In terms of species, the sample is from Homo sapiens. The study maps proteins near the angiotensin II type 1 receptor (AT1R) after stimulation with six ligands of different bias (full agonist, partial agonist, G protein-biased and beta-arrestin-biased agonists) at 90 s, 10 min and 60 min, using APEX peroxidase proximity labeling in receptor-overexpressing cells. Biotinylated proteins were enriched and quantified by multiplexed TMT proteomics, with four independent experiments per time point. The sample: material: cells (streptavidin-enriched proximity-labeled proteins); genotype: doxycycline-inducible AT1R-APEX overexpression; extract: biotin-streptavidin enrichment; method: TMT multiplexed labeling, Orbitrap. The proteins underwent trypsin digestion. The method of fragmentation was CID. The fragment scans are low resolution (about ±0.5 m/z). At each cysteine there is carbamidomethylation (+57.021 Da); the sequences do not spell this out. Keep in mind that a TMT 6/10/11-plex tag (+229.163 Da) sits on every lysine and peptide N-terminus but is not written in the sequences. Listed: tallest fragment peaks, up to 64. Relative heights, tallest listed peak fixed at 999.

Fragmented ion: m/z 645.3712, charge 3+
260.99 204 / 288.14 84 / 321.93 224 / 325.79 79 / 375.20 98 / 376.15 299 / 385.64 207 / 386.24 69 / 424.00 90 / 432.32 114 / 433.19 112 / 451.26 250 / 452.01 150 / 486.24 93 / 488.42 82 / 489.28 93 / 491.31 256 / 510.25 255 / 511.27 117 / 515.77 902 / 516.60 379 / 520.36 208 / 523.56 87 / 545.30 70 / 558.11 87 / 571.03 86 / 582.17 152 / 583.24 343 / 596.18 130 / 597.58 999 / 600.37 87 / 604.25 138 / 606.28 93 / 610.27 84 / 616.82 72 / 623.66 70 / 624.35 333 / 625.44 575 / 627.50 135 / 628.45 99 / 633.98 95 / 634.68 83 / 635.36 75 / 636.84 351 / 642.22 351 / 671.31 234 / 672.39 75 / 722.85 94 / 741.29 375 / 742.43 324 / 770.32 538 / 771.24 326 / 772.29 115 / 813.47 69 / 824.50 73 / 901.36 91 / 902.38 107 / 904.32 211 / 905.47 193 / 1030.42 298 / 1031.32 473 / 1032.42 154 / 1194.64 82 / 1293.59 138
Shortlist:
1) SLQLVMEYVPLGSLR, probability 99%
Elemental formula: C85[13C]4H149N20[15N]O24S
Theoretical neutral mass: 1933.0910 Da
Explained intensity: 41%
Bond coverage: 10 of 14
From protein: Non-receptor tyrosine-protein kinase TYK2 (TYK2, P29597)
Organism: Homo sapiens
Marked peaks: y_2 at 288.14, y_3 at 375.20, y_5 at 545.30, y_6 at 642.22, y_7 at 741.29, y_8 at 904.32, y_10++ at 583.24, b_3 at 558.11, b_4 at 671.31, b_5 at 770.32, b_6 at 901.36, b_6++ at 451.26, b_7 at 1030.42, b_7++ at 515.77, b_8++ at 597.58, b_4 13C at 672.39, b_5 13C at 771.24